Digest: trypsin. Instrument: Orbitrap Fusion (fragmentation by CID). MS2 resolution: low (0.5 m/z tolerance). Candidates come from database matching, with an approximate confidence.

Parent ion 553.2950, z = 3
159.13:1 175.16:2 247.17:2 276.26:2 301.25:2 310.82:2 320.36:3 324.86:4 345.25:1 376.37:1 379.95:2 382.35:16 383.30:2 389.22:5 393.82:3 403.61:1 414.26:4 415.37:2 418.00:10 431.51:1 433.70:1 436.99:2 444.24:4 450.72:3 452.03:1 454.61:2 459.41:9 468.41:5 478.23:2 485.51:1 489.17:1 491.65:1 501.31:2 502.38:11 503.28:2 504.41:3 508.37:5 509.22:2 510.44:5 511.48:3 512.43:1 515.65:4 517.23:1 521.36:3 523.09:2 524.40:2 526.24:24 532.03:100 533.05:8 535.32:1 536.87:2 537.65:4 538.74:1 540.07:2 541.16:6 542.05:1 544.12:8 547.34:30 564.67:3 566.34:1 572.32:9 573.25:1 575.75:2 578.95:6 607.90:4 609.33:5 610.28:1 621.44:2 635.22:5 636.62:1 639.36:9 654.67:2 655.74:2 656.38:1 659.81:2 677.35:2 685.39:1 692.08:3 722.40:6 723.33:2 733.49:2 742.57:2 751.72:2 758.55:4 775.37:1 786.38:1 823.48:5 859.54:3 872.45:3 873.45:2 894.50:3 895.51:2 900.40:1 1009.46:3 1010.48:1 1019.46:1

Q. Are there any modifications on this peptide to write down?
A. Yes; a TMT 6/10/11-plex tag on the N-terminus and oxidation on M7.

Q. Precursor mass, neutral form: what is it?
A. It comes to 1656.863 Da, via (m/z − 1.00728) × 3.

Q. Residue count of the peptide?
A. 12 amino acid residues.

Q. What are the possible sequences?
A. [TMT6plex]-VDGAWNM[Oxidation]HLLTR
Assignment confidence: high, 99%

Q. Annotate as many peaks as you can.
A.
mz,ion
276.26,y(2)
301.25,a(1)
389.22,y(3)
393.82,y(6)(2+)
444.24,b(2)
450.72,y(7)(2+)
502.38,y(4)
503.28,y(4) 13C
547.34,p-18(3+)
572.32,b(4)
573.25,b(4) 13C
578.95,b(8)(2+)
607.90,y(10)(2+)
621.44,y(5)-18
635.22,b(9)(2+)
639.36,y(5)
692.08,b(10)(2+)
872.45,b(6)
873.45,b(6) 13C

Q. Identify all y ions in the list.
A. y2, y3, y4, y5, y6, y7 and y10.

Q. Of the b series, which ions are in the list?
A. b2, b4, b6, b8, b9 and b10.

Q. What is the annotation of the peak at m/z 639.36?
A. m/z 639.36 is identified as y(5), representing the last 5 residues (HLLTR), charge 1+.